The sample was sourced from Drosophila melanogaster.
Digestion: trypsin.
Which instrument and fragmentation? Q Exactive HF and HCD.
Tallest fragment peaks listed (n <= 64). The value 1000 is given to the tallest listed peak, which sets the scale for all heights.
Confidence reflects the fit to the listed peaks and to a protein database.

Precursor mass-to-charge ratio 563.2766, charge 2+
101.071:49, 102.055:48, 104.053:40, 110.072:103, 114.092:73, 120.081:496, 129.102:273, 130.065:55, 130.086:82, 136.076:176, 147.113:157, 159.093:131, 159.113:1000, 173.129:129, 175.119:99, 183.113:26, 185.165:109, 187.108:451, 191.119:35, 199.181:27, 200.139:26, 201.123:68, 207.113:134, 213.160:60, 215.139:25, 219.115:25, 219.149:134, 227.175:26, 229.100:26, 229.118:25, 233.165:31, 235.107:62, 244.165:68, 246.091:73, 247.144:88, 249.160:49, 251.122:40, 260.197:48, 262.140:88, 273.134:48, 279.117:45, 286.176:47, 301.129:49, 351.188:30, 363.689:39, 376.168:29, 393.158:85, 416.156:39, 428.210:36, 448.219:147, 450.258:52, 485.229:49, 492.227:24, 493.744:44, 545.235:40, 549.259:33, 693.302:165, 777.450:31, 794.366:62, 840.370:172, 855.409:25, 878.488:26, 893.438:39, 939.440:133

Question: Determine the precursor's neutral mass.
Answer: Subtract 1.00728 from the m/z and multiply the result by 2: 1124.539 Da.

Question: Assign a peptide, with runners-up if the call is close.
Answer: {"SVVFMNWDK": "99%"}

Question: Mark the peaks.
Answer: 147.113 [y1], 262.140 [y2], 448.219 [y3], 693.302 [y5], 840.370 [y6], 939.440 [y7], 187.108 [b2], 286.176 [b3], 129.102 [y1-H2O], 130.086 [y1-NH3], 545.235 [y4-NH3], 159.113 [a2], 219.149 [VF-CO internal], 246.091 [MN internal], 247.144 [VF internal], 251.122 [FM-CO internal], 273.134 [NW-CO internal], 279.117 [FM internal], 301.129 [NW internal], 393.158 [FMN internal], 416.156 [NWD internal], 492.227 [VFMN internal], 104.053 [Imm-M], 120.081 [Imm-F], 159.093 [Imm-W]